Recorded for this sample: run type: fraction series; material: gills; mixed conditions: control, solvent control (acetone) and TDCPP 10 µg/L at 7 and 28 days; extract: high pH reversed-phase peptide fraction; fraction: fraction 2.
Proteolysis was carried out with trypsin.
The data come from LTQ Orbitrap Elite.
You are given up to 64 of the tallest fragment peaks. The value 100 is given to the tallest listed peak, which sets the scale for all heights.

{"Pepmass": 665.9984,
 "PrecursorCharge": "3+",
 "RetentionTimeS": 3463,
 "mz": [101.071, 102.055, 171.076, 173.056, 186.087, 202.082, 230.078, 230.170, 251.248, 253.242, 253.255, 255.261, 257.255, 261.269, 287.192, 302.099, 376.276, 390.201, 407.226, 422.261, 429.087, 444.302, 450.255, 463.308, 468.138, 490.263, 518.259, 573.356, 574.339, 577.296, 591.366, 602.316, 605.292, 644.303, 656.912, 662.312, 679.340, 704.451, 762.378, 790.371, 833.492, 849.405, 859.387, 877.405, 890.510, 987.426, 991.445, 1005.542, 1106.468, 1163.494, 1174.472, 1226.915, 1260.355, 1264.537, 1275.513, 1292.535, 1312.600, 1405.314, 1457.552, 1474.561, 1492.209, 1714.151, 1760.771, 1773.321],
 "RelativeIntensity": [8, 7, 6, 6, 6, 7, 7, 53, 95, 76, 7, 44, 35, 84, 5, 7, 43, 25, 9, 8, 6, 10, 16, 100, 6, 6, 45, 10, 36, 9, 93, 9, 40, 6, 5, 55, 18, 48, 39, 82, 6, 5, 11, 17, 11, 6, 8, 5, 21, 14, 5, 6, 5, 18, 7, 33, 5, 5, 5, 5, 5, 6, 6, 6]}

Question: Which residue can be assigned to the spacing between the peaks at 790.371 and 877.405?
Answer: That is a gap of 87.034, so it matches serine (S) (residue mass 87.032).

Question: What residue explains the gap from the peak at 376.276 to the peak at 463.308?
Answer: The gap equals 87.032 and corresponds to serine (S), which has a residue mass of 87.032.

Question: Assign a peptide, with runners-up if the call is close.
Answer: (+229.16)-C(+57.02)QSGQSNN(+0.98)GELQSK(+229.16)
Confidence: 98%

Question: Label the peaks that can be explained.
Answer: 101.07: imm. Q | 102.06: imm. E | 173.06: internal N(+0.98)G | 186.09: internal GQ | 202.08: internal SN | 230.08: internal NN(+0.98) | 230.17: intact tag | 302.10: internal N(+0.98)GE | 376.28: y1 | 390.20: b1 | 463.31: y2 | 490.26: a2 | 518.26: b2 | 573.36: y3-H2O | 574.34: y3-NH3 | 577.30: a3 | 591.37: y3 | 605.29: b3 | 644.30: b4-H2O | 662.31: b4 | 704.45: y4 | 762.38: a5 | 790.37: b5 | 833.49: y5 | 849.41: a6 | 859.39: b6-H2O | 877.41: b6 | 890.51: y6 | 991.45: b7 | 1005.54: y7 | 1106.47: b8 | 1163.49: b9 | 1264.54: a10 | 1275.51: b10-NH3 | 1292.54: b10

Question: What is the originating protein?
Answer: Putative C1q domain containing protein MgC1q11 (MgC1q11, F0V448), residues 41 to 54.

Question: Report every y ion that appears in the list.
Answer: y1, y2, y3, y4, y5, y6 and y7.

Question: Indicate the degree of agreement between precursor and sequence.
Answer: The calculated value is m/z 665.9984, and the resulting error is 0.0 ppm.

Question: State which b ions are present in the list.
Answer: b1, b2, b3, b4, b5, b6, b7, b8, b9 and b10.